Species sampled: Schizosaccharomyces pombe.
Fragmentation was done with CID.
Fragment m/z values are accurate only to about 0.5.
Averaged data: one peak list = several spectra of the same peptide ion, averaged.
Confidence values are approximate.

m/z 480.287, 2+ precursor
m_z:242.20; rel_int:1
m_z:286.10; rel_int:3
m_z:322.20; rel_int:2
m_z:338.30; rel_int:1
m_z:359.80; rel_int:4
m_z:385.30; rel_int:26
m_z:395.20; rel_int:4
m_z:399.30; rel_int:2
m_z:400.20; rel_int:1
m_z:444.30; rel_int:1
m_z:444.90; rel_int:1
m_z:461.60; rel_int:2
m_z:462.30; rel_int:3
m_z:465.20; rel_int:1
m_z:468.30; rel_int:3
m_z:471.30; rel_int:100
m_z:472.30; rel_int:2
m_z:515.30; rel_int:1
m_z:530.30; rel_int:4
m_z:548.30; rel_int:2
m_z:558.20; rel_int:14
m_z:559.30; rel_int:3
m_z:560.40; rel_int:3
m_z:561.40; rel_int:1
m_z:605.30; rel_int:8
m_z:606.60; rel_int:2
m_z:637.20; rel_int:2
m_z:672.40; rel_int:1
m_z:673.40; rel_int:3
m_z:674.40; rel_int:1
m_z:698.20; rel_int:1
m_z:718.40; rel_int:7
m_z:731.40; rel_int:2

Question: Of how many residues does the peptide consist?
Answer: The peptide has 8 residues.

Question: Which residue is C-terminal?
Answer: Arginine, written R.

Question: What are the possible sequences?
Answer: QIIGYPIR
How sure: very strong, 99%

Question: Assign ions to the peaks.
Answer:
* 359.80 = y6^2
* 385.30 = y3
* 395.20 = b4-NH3
* 471.30 = p-H2O^2
* 530.30 = y4-H2O
* 548.30 = y4
* 558.20 = b5-NH3
* 559.30 = b5-NH3 13C
* 605.30 = y5
* 672.40 = b6
* 718.40 = y6